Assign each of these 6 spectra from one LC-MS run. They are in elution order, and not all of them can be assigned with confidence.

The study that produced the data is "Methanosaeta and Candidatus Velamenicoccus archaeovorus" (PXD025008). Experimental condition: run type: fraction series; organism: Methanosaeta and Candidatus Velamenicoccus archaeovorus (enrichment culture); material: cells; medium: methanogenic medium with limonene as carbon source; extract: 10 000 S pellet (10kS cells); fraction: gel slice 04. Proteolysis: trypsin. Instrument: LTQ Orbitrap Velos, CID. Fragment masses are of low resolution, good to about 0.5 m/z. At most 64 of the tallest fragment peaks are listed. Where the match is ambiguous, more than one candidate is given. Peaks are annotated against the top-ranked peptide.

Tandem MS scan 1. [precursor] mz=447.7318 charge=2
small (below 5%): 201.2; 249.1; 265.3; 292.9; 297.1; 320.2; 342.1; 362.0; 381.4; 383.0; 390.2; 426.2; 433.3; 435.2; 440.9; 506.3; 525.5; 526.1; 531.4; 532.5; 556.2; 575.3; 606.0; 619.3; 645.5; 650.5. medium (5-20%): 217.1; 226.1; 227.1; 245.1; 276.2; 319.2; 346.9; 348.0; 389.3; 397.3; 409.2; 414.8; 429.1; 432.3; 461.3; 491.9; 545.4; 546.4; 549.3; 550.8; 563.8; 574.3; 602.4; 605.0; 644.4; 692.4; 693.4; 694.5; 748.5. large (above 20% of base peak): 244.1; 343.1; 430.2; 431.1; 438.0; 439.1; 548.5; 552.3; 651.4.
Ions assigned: y2 +EK at 276.2 | y3 +I at 389.3 | y4 +Y at 552.3 | y5 +V at 651.4 | b2 +DQ at 244.1 | b3 +V at 343.1 | b4 +Y at 506.3 | b5 +I at 619.3 | b6 +E at 748.5 | b2-H2O at 226.1 | b2-NH3 at 227.1 | precursor-H2O^2+ at 439.1
Best candidate: DQVYIEK (confidence 0.95)
Order taken from the database: D1-Q2

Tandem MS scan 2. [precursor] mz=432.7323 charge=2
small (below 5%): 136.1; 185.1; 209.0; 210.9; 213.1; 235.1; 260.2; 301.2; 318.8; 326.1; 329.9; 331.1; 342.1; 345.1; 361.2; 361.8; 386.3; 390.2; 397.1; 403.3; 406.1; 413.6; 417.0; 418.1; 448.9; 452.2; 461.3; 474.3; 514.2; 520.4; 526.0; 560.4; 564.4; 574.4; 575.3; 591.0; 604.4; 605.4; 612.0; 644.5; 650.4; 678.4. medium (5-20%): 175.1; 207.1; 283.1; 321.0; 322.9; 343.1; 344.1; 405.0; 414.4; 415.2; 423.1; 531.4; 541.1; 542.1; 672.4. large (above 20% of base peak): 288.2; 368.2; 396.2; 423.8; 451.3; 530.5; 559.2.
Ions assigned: y1 +R at 175.1 | y2 +I at 288.2 | y3 +Y at 451.3 | y4 +I at 564.4 | y5 +N at 678.4 | y6^2+ +G at 368.2 | b3-H2O at 283.1 | b4-H2O at 396.2 | b5-H2O at 559.2 | b6-H2O at 672.4 | precursor-H2O^2+ at 423.8 | y3 iso1 at 452.2 | b5-H2O iso1 at 560.4
Best candidate: EGNIYIR (confidence 0.95)
Order taken from the database: none

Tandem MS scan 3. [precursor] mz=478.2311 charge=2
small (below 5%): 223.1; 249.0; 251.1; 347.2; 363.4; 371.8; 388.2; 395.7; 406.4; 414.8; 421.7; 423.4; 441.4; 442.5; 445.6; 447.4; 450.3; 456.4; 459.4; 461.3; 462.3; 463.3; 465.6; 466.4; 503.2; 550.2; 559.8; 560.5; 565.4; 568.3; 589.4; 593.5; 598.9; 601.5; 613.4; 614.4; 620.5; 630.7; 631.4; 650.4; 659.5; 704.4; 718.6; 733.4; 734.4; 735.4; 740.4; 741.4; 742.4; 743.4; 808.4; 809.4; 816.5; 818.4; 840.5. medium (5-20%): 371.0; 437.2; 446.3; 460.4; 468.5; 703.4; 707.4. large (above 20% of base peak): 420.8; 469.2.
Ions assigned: y3 +LQK at 388.2 | y4 +D at 503.2 | y5 +F at 650.4 | y6 +G at 707.4 | b2 +M[+15.9949]T at 249.0 | y3-NH3 at 371.0 | precursor-H2O^2+ at 469.2
Best candidate: M[+15.9949]TGFDLQK (confidence 0.90)
Order taken from the database: M1-T2, L6-K8

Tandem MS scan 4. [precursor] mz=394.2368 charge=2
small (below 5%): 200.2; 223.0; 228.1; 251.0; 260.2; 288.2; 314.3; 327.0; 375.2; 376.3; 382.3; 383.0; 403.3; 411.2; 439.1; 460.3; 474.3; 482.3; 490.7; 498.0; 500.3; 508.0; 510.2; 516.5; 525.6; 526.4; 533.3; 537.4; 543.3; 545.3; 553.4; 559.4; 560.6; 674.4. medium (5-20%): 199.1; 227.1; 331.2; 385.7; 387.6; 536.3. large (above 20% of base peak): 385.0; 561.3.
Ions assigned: y2 +IR at 288.2 | y4 +AD at 474.3 | y5 +S at 561.3 | b2 +LL at 227.1 | b5 +SAD at 500.3 | a2 at 199.1 | precursor-H2O^2+ at 385.0
Best candidate: LLSADIR (confidence 0.90)
Order taken from the database: A4-D5, I6-R7

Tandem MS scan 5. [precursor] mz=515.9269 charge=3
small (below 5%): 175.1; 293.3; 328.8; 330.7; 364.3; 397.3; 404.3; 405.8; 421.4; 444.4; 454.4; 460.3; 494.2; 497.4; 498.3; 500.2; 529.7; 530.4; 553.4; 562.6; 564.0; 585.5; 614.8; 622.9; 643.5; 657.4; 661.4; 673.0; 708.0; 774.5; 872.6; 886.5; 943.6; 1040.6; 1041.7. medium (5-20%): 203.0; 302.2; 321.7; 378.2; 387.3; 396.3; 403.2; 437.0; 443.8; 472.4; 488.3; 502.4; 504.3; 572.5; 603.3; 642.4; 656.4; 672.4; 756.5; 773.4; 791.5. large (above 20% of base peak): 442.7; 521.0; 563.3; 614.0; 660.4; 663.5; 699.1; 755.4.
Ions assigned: y4 at 460.3 | y8 at 886.5 | y9 +G at 943.6 | y9^2+ at 472.4 | y13^2+ at 708.0 | b5 at 603.3 | b5^2+ at 302.2 | b6 +G at 660.4 | y13-H2O^2+ at 699.1 | b6-H2O at 642.4 | b7-H2O at 755.4 | b8-H2O^2+ at 442.7 | b7-H2O^2+ or y7-H2O^2+ at 378.2 | y7^2+ or b7^2+ at 387.3 | b7 or y7 at 773.4 | b6-H2O iso1 at 643.5 | b6 iso1 at 661.4 | b7-H2O iso1 at 756.5
Best candidate: MPEMNGIEALAEIK (confidence 0.60); or another sequence or form (confidence 0.40)

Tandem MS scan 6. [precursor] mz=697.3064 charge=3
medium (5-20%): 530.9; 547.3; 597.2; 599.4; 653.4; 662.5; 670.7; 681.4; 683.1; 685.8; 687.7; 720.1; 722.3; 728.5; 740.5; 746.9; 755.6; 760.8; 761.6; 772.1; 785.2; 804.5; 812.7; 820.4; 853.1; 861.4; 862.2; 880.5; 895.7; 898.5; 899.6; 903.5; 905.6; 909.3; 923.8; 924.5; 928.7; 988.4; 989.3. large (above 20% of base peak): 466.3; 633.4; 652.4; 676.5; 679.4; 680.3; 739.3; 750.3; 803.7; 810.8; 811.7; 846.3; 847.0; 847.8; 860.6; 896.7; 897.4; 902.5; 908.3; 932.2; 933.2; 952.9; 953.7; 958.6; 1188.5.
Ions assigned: nothing assigned
Best candidate: no reliable match